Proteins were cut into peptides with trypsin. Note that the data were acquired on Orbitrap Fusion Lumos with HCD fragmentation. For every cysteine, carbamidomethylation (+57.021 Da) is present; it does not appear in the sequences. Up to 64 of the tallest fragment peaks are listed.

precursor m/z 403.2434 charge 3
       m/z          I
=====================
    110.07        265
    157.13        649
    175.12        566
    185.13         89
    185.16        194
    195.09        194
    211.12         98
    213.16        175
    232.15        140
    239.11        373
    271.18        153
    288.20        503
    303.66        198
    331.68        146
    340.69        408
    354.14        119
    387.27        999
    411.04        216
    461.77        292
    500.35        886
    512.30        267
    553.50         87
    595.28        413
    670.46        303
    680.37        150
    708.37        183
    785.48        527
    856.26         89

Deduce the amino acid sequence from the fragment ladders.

In neutral form, the 3+ precursor at m/z 403.2434 has a mass of 1206.708 Da.

y series from the C-terminal end, starting value H2O + H+ (19.018):
y1 175.12: +156.10 = R
y2 288.20: +113.08 = L/I
y3 387.27: +99.07 = V
y4 500.35: +113.08 = L/I
y6 670.46: +170.11 = a gap that could be A + V, or G + L/I
y7 785.48: +115.02 = D
Intact peptide (MH+) less the final y ion: 422.24 = a stretch of undetermined residues

Stepping through the b ions from the N-terminus, beginning from a proton (1.007):
b2 185.13: +184.12 = a gap that could be A + L/I
b(n) 595.28: +410.15 = a stretch of undetermined residues
b(n) 708.37: +113.09 = L/I

The complement of y 785.48 lies 238.11 from b 185.13: a gap that could be H + T
The complement of y 670.46 lies 57.02 from b 595.28: G

These steps get as far as [184.12][238.11]DGLLVLR, leaving the gaps open. Mass does not tell L from I, so L stands for either.

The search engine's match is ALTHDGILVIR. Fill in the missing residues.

184.12 = AL (calculated 184.121)
238.11 = TH (calculated 238.107)
Whole peptide: calculated 1206.708 Da, measured 1206.708.

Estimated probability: 99%
Ion assignments: 110.07: imm H | 157.13: a2 | 175.12: y1 | 185.13: b2 | 185.16: internal LV-CO | 211.12: internal TH-CO | 213.16: internal LV | 239.11: internal TH | 271.18: y2-NH3 | 288.20: y2 | 354.14: internal THD | 387.27: y3 | 461.77: y8++ | 500.35: y4 | 512.30: y9++ | 595.28: b6 | 670.46: y6 | 680.37: a7 | 708.37: b7 | 785.48: y7